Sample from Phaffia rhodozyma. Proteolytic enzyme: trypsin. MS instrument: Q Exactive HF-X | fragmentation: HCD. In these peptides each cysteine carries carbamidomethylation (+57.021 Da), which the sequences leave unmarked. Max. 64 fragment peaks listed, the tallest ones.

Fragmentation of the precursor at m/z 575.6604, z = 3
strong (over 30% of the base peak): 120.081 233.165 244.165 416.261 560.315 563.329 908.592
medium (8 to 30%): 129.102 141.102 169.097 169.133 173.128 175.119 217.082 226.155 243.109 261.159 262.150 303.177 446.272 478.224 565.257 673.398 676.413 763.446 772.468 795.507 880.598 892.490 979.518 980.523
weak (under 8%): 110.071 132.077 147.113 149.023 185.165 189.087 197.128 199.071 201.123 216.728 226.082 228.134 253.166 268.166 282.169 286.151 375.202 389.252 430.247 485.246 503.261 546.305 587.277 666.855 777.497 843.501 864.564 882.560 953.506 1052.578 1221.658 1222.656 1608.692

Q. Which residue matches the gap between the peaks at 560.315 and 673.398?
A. They sit 113.083 apart, and that matches leucine or isoleucine (L/I) (residue mass 113.084).

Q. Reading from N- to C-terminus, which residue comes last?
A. Arginine, symbol R.

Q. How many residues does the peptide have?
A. A total of 16 residues.

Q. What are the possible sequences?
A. {"APVVK(+114.04)DGTAVINSLAR": "99%"}

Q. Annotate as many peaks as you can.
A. 141.102 a2, 169.097 b2, 175.119 y1, 268.166 b3, 446.272 y4, 560.315 y5, 673.398 y6, 772.468 y7, 843.501 y8, 953.506 b9, 1052.578 b10

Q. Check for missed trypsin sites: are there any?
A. None.